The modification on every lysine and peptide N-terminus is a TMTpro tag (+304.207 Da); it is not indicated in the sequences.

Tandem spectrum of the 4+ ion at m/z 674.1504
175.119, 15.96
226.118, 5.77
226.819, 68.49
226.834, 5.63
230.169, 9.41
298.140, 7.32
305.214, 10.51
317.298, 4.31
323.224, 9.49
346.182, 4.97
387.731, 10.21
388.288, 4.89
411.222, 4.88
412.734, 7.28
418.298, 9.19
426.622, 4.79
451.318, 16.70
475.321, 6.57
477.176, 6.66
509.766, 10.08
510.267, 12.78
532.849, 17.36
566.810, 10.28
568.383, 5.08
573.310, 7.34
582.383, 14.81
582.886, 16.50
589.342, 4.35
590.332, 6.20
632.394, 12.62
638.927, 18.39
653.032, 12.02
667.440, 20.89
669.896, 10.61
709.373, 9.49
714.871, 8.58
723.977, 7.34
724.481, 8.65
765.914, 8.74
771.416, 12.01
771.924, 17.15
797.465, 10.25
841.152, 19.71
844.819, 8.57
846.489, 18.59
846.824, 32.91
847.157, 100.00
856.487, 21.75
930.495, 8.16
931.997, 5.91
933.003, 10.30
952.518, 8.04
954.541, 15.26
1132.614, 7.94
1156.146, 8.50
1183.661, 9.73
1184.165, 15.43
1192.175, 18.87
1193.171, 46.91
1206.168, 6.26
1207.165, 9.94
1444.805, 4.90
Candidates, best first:
  LVDKVIGITNEEAISTARR - firm, 99%
Elemental formula: C105[13C]14H207N29[15N]4O36
Calculated monoisotopic mass: 2692.5733 Da
Intensity explained: 24%
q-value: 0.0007
Neutral mass: 2692.572 Da
Annotated peaks: 175.12 [y1]; 590.33 [y5]; 387.73 [y7++]; 709.37 [y13++]; 765.91 [y14++]; 418.30 [b1]; 632.39 [b3]; 532.85 [b4++]; 582.38 [b5++]; 638.93 [b6++]; 667.44 [b7++]; 723.98 [b8++]; 573.31 [y5-NH3]; 669.90 [prec-NH3++++]; 305.21 [intact tag]; 582.89 [b5++ iso1]; 724.48 [b8++ iso1]

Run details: The protein sample was treated with trypsin for digestion. The mass spectrometer was Orbitrap Fusion Lumos.